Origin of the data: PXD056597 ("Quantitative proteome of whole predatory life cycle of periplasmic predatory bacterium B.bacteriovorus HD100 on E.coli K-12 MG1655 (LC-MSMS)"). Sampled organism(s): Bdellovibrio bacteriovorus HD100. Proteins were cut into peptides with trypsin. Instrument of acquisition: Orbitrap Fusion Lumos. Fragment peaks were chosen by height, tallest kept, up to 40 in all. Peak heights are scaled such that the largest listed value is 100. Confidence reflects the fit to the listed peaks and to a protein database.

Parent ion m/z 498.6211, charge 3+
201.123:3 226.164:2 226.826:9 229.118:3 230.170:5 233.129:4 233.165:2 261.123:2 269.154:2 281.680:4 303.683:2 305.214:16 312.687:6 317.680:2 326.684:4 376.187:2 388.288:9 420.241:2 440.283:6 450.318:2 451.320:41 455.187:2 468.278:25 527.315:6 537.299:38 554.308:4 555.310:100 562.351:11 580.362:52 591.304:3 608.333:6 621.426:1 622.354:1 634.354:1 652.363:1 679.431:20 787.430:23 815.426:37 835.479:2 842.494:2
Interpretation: [+304.2071]-YSPYVEK[+304.2071] - confident, 99%
Monoisotopic mass: 1492.8423 Da; Intensity explained: 86%; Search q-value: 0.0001; Source protein: Putative sporulation protein R (Bd0231, Q6MR68); Protein positions: 165-171; Neutral mass: 1492.841 Da
Explained peaks:
b2 555.310
y2 580.362
y1 451.320
b2-H2O 537.299
b4 815.426
b1 468.278
a4 787.430
y3 679.431
intact tag 305.214
y2-H2O 562.351
a2 527.315
a1 440.283
y2-H2O^2+ 281.680
internal PY-CO 233.129
internal VE-CO 201.123
internal VE 229.118
y4 842.494
internal PY 261.123
y1^2+ 226.164
b3 652.363
b3-H2O 634.354